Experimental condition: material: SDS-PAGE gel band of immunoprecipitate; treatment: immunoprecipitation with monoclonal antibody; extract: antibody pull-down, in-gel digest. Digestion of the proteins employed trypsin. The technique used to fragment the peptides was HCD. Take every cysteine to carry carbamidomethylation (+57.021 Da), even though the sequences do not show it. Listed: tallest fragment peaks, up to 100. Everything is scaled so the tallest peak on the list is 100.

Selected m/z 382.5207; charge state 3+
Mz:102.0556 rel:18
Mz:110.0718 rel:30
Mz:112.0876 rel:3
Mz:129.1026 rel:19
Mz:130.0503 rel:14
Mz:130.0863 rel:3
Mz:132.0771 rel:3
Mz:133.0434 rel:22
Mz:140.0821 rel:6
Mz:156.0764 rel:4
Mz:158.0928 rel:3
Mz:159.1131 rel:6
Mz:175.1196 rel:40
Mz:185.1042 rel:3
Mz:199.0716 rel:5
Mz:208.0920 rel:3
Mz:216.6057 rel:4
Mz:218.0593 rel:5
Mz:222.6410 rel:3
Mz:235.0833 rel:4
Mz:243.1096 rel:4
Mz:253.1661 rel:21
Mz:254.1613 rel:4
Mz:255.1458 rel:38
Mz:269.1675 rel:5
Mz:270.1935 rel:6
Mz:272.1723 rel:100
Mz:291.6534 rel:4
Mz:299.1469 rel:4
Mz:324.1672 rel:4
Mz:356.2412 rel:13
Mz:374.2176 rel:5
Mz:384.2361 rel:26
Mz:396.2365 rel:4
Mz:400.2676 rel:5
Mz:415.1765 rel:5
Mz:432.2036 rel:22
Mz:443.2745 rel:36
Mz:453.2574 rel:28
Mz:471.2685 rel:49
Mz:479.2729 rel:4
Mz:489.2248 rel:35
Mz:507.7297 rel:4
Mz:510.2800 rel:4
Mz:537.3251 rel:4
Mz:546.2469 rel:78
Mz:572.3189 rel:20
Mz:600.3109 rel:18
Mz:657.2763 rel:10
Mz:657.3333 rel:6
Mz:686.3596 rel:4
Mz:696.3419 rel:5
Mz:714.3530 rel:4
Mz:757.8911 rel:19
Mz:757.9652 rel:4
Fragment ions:
102.06,imm E
112.09,imm R-NH3
133.04,imm C(cam)
158.09,y1-NH3
175.12,y1
208.09,y3-NH3^2
216.61,y3^2
218.06,GC internal
253.17,b2-NH3
254.16,y2-H2O
255.15,y2-NH3
270.19,b2
272.17,y2
291.65,b6-H2O^2
356.24,a4
384.24,b4
415.18,y3-NH3
432.20,y3
443.27,a5
453.26,b5-H2O
471.27,b5
489.22,y4
507.73,y10-H2O^2
546.25,y5
572.32,a6
600.31,b6
657.28,y6-H2O
657.33,b7
686.36,a8
696.34,b8-H2O
714.35,b8
Ranking:
1) IRGGSEGGCPR (secure)
PTMs: only the fixed ones; Molecular formula: C44H76N18O16S; Calculated monoisotopic mass: 1144.5407 Da; Matched intensity: 79%; Cleavages seen: 8 of 10; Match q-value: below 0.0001; Organism: Homo sapiens; Measured neutral mass: 1144.540 Da